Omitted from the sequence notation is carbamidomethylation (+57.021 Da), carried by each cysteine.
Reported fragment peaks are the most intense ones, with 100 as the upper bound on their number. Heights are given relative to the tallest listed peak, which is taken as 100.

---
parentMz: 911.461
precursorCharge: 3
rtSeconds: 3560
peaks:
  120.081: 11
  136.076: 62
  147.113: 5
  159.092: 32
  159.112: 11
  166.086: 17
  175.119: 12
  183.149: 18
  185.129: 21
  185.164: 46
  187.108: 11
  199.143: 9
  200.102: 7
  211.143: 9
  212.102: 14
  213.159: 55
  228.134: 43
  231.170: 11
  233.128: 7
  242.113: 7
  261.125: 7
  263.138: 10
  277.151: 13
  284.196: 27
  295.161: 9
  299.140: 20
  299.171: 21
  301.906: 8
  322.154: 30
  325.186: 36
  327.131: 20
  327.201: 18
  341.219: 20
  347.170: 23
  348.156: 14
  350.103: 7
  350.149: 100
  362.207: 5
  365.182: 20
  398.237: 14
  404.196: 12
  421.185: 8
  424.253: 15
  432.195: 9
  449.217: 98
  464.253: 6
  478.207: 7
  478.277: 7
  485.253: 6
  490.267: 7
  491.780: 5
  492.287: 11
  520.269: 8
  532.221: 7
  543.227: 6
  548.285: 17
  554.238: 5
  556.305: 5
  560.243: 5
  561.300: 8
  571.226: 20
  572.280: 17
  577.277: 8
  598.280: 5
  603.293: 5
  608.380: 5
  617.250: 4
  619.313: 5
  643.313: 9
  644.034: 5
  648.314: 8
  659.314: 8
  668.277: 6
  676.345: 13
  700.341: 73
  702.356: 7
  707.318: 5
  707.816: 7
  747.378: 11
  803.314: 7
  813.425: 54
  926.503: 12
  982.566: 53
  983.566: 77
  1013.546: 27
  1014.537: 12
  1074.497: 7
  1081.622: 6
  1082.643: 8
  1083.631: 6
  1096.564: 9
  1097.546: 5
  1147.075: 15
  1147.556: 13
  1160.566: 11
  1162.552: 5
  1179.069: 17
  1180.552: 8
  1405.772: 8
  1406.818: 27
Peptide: VIYPINSADKNDEIM[Oxidation]SLLGASYFR (confidence 45%); VLYPINSADKNDEIM[Oxidation]SLLGASYFR (confidence 45%)
Neutral mass: 2731.361 Da
Interpreted peaks (top candidate):
120.081	Imm-F
136.076	Imm-Y
175.119	y1
185.164	a2
213.159	b2
284.196	internal LLG
325.186	internal PIN
348.156	internal IM[Oxidation]S
485.253	y3
572.280	y4
598.280	internal PINSAD
643.313	y5
700.341	y6
813.425	y7
926.503	y8
1013.546	y9
1147.075	y21-64^2+
1160.566	y10
1179.069	y21^2+

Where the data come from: The proteins were cleaved with trypsin. The instrument in this experiment was Q Exactive; ions were fragmented by HCD.